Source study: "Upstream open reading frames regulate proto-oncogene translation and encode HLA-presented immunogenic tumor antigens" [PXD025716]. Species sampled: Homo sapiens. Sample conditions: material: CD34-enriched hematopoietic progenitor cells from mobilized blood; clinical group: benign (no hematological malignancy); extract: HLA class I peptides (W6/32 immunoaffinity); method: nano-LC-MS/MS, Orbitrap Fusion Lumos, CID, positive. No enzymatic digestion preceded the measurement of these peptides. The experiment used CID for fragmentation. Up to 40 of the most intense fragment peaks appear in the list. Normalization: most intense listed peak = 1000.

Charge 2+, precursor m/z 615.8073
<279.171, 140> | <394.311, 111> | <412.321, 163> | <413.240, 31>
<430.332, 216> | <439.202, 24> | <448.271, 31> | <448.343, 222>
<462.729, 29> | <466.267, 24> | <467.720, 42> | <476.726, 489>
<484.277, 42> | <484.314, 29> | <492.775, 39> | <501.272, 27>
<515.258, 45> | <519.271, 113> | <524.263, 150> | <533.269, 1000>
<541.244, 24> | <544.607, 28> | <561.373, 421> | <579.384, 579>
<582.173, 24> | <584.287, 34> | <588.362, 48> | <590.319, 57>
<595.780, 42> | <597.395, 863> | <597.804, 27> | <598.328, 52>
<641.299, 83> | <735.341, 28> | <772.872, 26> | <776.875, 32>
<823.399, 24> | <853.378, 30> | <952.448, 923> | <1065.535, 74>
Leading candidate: M(ox)YKTTPDVIF
Conf.: confident
Modifications: oxidation on M1; Formula: C57H87N11O17S; Backbone bonds with an ion: 5 of 9; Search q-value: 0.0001; Protein: Small ribosomal subunit protein eS24 (RPS24, P62847); Protein's organism: Homo sapiens; Observed mass: 1229.600 Da
Ion assignments: 279.171 y2; 439.202 b3; 467.720 b8-H2O²⁺; 476.726 b8²⁺; 524.263 b9-H2O²⁺; 533.269 b9²⁺; 590.319 y5; 641.299 b5; 853.378 b7; 952.448 b8; 1065.535 b9